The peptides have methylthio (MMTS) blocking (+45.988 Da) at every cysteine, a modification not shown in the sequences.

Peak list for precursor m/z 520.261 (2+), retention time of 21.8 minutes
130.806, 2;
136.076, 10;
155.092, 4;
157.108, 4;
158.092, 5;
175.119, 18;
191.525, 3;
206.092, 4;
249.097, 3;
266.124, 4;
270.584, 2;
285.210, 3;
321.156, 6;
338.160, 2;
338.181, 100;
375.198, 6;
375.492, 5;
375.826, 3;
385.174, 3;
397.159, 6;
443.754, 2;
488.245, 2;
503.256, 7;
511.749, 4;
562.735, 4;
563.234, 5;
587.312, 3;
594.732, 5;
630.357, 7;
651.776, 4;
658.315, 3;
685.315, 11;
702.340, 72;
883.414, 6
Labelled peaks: 175.119 -> y(1)+, 338.181 -> y(2)+, 883.414 -> y(7)+, 488.245 -> b(4)+, 587.312 -> b(5)+, 702.340 -> b(6)+, 157.108 -> y(1)-H2O+, 158.092 -> y(1)-NH3+, 321.156 -> y(2)-NH3+, 685.315 -> b(6)-NH3+, 511.749 -> precursor-NH3++, 136.076 -> Y immonium
Best hit: RTETVDYR [almost certain]
Theoretical neutral mass: 1038.5094 Da | Matched intensity: 73% | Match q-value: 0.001 | Order not shown by the fragments: T2-T4

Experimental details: Sample source (organism): Marchantia polymorpha. Protease for the digest: trypsin. Acquisition: HCD on Orbitrap Exploris 480.